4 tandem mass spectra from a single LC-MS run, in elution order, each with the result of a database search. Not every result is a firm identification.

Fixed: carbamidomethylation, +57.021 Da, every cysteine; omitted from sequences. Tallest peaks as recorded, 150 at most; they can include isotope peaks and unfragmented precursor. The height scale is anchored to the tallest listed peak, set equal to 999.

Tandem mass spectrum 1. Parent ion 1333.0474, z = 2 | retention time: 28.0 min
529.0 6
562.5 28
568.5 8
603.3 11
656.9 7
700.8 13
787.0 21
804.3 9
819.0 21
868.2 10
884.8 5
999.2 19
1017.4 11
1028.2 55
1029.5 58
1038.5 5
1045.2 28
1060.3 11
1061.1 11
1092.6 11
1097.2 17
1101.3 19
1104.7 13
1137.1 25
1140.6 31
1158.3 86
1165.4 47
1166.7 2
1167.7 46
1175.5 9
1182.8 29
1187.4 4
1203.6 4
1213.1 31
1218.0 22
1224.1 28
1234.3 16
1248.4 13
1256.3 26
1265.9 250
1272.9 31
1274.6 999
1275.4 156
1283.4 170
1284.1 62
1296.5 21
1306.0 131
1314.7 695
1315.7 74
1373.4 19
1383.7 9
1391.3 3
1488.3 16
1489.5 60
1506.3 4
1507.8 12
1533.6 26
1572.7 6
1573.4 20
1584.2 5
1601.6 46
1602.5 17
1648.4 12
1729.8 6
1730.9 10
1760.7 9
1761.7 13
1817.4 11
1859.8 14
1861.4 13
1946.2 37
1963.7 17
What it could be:
#1 ESDTKNEVNGTSEDIKSEGDTQS[+79.9663]N picked at isotope +1 - leaning
#2 ESDTKNEVNGTSEDIKSEGDT[+79.9663]QSN picked at isotope +1 - doubtful
#3 ESDTKNEVNGTSEDIKS[+79.9663]EGDTQSN picked at isotope +1 - doubtful
The doubt is over which residue is modified.
Protein's organism: Mus musculus
Fragment annotation (top candidate): 1045.2: y9, 1182.8: b22^2, 819.0: y8-98, 1028.2: y9-17, 1256.3: y11-17, 1601.6: b15-18, 1158.3: y10 or b11-17, 1283.4: p-98^2

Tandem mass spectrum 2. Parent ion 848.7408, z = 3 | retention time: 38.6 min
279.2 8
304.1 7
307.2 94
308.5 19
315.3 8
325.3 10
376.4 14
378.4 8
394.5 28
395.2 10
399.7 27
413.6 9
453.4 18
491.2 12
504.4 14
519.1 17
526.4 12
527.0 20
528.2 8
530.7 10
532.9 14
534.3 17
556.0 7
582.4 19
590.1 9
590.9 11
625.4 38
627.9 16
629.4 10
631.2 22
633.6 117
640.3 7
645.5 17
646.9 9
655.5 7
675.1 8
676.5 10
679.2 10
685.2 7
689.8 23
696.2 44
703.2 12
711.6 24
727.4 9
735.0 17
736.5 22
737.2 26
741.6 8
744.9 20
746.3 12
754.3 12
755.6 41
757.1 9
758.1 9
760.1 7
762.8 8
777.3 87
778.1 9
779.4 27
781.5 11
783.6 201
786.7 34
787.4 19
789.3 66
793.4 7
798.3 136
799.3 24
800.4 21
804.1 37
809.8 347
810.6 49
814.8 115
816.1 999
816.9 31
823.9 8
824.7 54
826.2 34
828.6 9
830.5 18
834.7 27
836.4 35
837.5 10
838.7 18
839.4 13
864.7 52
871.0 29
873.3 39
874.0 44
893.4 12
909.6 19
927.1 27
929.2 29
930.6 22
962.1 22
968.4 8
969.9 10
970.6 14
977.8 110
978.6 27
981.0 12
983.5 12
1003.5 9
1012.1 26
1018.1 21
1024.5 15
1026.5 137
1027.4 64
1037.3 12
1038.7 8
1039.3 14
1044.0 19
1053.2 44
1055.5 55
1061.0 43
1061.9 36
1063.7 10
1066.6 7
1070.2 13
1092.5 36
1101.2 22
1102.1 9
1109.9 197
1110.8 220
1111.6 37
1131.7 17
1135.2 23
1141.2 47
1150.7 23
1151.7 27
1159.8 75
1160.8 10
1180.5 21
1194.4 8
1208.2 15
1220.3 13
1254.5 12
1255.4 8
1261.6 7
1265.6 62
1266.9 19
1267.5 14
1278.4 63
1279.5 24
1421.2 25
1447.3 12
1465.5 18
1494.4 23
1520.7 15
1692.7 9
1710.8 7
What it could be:
#1 KPVS[+79.9663]PPS[+79.9663]PKAEPIQEPPTCVPK picked at isotope +1 - confident
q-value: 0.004
Protein's organism: Mus musculus
Fragment annotation: 798.3: y7, 399.7: y7^2, 1055.5: y9, 1265.6: y11, 633.6: y11^2, 1026.5: y18^2, 1109.9: y19^2, 1278.4: b11, 1061.0: y19-98^2, 1110.8: y20-98^2, 307.2: b3-18, 1180.5: b11-98, 696.2: b13-98^2, 824.7: b15-98^2, 977.8: y17^2 or y18-98^2, 816.1: p-98^3, 799.3: y7 M+1, 1279.5: b11 M+1

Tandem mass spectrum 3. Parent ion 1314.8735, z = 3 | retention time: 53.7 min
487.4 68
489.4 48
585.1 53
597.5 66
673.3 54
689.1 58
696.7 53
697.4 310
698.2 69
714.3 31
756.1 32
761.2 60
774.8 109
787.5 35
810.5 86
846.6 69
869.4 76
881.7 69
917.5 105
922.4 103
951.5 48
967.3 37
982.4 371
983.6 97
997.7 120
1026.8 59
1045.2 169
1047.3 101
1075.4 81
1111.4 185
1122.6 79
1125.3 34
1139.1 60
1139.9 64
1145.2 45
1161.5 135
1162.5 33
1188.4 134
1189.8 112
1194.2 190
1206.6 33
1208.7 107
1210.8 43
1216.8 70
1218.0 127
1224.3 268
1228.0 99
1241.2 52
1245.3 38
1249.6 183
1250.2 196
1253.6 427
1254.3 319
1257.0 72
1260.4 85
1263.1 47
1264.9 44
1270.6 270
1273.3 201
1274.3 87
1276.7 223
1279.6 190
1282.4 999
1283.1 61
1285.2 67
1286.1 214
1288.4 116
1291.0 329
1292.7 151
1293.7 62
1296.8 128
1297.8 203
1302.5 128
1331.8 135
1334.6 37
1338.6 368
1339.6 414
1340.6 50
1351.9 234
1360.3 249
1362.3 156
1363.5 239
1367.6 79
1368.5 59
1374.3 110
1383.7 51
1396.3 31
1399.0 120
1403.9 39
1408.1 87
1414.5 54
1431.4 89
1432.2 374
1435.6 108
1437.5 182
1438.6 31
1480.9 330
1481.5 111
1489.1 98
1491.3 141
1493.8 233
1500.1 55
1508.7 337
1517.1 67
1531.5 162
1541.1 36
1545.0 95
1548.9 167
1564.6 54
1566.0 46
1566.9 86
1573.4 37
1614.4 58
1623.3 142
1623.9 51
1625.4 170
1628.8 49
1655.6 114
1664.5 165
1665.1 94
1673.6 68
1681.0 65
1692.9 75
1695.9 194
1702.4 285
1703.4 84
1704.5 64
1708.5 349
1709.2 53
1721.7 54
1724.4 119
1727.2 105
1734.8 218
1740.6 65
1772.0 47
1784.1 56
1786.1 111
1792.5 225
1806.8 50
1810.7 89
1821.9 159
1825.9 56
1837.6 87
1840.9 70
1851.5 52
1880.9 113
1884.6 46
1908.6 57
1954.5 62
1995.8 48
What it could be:
#1 KGELMENDQDAMEYS[+79.9663]S[+79.9663]EEEEVDLQTALTGYQTK picked at isotope +1 - leaning
#2 KGELMENDQDAMEY[+79.9663]SS[+79.9663]EEEEVDLQTALTGYQTK picked at isotope +1 - doubtful
#3 KGELMENDQDAMEY[+79.9663]S[+79.9663]SEEEEVDLQTALTGYQTK picked at isotope +1 - doubtful
The doubt is over which residue is modified.
Protein's organism: Mus musculus
Fragment annotation (top candidate): 697.4: y6, 810.5: y7, 982.4: y9, 1338.6: y12, 1437.5: y13, 1695.9: y15, 917.5: b8, 1045.2: b9, 1188.4: b19^2, 1302.5: b21^2, 1360.3: b22^2, 1480.9: b24^2, 1531.5: b25^2, 1623.3: b27^2, 1702.4: b29^2, 1206.6: y11-17, 1708.5: y29-98^2, 1367.6: b23-98^2, 1431.4: b24-98^2, 1734.8: b30-98^2, 1566.9: y14 or b26^2, 983.6: y9 M+1, 1438.6: y13 M+1

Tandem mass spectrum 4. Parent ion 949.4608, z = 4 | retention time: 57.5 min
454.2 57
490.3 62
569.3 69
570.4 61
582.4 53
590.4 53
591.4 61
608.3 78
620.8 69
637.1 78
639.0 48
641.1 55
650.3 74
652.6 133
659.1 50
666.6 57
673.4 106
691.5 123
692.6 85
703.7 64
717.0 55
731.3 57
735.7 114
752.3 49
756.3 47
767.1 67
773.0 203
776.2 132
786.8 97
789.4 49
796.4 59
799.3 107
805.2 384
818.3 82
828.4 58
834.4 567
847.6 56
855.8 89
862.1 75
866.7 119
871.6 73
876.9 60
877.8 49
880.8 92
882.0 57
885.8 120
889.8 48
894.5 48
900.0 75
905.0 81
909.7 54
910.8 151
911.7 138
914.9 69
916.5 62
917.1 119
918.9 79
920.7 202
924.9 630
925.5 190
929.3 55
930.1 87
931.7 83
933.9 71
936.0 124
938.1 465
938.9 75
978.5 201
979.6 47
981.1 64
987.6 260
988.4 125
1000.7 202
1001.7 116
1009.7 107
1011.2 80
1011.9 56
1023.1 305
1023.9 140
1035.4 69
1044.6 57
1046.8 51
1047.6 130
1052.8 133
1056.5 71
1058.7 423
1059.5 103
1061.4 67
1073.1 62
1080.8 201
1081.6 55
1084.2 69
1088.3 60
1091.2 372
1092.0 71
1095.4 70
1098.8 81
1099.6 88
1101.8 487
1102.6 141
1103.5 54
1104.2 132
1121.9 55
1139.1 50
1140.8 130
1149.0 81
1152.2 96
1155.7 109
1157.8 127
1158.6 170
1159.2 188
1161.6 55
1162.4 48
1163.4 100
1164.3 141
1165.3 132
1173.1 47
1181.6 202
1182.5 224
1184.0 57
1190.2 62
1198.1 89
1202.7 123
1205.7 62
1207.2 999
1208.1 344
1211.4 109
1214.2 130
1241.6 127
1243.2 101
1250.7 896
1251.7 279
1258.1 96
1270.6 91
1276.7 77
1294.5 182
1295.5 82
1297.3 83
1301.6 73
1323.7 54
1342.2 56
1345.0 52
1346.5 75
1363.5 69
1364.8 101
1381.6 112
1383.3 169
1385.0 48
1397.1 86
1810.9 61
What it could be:
#1 LPTPQLSLEDSISPLSAAVSQDIQGSRCS[+79.9663]EDERK picked at isotope +1 - tentative
#2 LPTPQLSLEDSISPLSAAVSQDIQGS[+79.9663]RCSEDERK picked at isotope +1 - doubtful
The doubt is over which residue is modified.
Protein's organism: Mus musculus
Fragment annotation (top candidate): 1159.2: y8, 938.1: y15^2, 1023.1: y17^2, 1058.7: y18^2, 1101.8: y19^2, 1158.6: y20^2, 1207.2: y21^2, 805.2: y21^3, 1250.7: y22^2, 834.4: y22^3, 650.3: b6, 1181.6: b11, 1294.5: b12, 1381.6: b13, 910.8: b18^2, 1182.5: b23^2, 1061.4: y8-98, 1052.8: y19-98^2, 1258.1: y23-98^2, 1301.6: y24-98^2, 1163.4: b11-18, 1276.7: b12-18, 773.0: y12^2 or y20^3, 924.9: p-98^4, 1295.5: b12 M+1

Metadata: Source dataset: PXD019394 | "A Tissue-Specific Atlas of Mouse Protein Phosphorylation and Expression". Organism: Mus musculus. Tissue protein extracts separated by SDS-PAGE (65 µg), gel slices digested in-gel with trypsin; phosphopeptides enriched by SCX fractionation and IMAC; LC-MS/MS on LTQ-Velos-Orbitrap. Sample conditions: run type: fraction series; material: testis; extract: phosphopeptides, SCX-IMAC enrichment; fraction: 9. The peptides result from digestion with trypsin. Which fragmentation method? CID. Expect fragment mass errors of up to 0.5 m/z.